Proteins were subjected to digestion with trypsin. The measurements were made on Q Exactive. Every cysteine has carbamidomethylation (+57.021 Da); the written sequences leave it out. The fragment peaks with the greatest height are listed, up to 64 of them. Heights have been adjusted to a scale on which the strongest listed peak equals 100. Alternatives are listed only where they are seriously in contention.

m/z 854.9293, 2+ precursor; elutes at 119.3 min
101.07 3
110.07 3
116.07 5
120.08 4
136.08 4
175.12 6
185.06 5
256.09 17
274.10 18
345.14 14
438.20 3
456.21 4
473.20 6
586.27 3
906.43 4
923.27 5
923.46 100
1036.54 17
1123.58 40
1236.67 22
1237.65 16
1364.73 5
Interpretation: DSAAQLSLPSTFGTASR (90%)
PTMs: none
Molecular formula: C72H117N21O27
Monoisotopic mass: 1707.8428 Da
Precursor error: +0.7 ppm
Share of listed intensity explained: 86%
Bond coverage: 7 of 16
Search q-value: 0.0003
Neutral mass: 1707.844 Da
Residues the ladder does not order: D1-A3, P9-S16
Explained peaks: {"175.12": "y1", "923.46": "y9", "1036.54": "y10", "1123.58": "y11", "1236.67": "y12", "1364.73": "y13", "274.10": "b3", "345.14": "b4", "473.20": "b5", "906.43": "y9-NH3", "185.06": "b2-H2O", "256.09": "b3-H2O", "101.07": "imm(Q)", "120.08": "imm(F)"}